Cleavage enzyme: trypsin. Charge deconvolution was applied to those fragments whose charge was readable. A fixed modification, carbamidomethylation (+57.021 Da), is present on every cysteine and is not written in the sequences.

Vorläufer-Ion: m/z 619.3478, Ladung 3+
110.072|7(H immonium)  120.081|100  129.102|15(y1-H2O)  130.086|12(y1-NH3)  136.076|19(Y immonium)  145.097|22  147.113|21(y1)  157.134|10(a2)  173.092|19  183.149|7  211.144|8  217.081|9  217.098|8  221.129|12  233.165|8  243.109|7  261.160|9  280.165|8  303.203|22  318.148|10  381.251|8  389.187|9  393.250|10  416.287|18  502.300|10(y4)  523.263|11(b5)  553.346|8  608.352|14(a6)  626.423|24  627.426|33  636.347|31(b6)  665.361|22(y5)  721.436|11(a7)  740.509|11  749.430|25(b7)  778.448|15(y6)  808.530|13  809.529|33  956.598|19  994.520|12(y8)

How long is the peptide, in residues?
16 amino acid residues.

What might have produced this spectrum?
ALSHNLLISELYNQLK
Probability: 99%